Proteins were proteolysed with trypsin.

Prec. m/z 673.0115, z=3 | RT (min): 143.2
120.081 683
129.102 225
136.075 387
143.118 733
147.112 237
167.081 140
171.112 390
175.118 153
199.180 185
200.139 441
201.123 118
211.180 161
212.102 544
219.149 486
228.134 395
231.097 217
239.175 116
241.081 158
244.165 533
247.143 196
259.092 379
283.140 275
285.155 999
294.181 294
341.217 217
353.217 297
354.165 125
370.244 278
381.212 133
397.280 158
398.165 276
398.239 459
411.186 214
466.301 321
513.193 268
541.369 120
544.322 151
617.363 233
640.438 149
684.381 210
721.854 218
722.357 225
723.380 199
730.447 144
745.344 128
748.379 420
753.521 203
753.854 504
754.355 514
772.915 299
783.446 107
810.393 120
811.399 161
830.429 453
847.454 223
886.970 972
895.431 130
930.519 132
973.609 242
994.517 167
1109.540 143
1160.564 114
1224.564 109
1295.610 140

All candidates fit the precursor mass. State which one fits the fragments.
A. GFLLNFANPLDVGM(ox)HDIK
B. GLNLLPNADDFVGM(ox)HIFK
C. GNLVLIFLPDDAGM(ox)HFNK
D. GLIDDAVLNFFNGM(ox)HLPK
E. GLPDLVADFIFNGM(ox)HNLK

GLNLLPNADDFVGM(ox)HIFK, option B. The number of matched b and y ions is 1 for A, 14 for B, 2 for C, 3 for D and 2 for E.

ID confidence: high, 99%
Fragment assignments: 147.112 [y1]; 294.181 [y2]; 544.322 [y4]; 748.379 [y6]; 847.454 [y7]; 994.517 [y8]; 1109.540 [y9]; 1224.564 [y10]; 1295.610 [y11]; 753.854 [y13^2+]; 810.393 [y14^2+]; 171.112 [b2]; 285.155 [b3]; 398.239 [b4]; 129.102 [y1-H2O]; 684.381 [y6-CH4SO]; 783.446 [y7-CH4SO]; 830.429 [y7-NH3]; 930.519 [y8-CH4SO]; 1160.564 [y10-CH4SO]; 721.854 [y13-CH4SO^2+]; 745.344 [y13-NH3^2+]; 381.212 [b4-NH3]; 143.118 [a2]; 370.244 [a4]; 283.140 [internal PNA]; 341.217 [internal LNL]; 398.165 [internal PNAD]; 513.193 [internal PNADD]; 120.081 [imm F]; 722.357 [y13-CH4SO^2+ iso1]; 754.355 [y13^2+ iso1]